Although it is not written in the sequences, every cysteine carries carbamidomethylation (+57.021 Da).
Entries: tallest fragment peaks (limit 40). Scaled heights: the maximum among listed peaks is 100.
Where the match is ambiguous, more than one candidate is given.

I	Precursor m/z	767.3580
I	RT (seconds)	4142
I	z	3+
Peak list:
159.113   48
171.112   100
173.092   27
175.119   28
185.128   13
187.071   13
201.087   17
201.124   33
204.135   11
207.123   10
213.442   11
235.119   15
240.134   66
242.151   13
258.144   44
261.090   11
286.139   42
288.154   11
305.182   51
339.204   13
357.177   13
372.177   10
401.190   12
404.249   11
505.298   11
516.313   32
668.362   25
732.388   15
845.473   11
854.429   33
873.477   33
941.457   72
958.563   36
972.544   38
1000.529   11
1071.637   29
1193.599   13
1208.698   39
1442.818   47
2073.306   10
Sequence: AVDASDPM(ox)GVADTLSGEYTVTGK [0.90]
PTMs: oxidation on M8; Formula: C96H154N24O39S; Calculated monoisotopic mass: 2299.0526 Da; Error: -0.2 ppm; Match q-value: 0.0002; Neutral mass: 2299.052 Da
Identified fragments: 204.135 is y2, 305.182 is y3, 404.249 is y4, 505.298 is y5, 668.362 is y6, 854.429 is y8, 941.457 is y9, 171.112 is b2, 286.139 is b3, 357.177 is b4, 288.154 is y3-NH3, 258.144 is a3
Another precursor seems to contribute: GISVTAEVTPHHLLLTDELVR, charge 3, m/z 767.43; its peaks: 175.119 is y1, 516.313 is y4, 732.388 is y6, 845.473 is y7, 958.563 is y8, 1071.637 is y9, 1208.698 is y10, 1442.818 is y12

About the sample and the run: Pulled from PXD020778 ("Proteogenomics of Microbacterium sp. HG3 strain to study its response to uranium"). Sample origin: Microbacterium sp. Recorded for this sample: strain: HG3. The proteins were cleaved with trypsin. Tandem mass spectra were obtained on Q Exactive HF.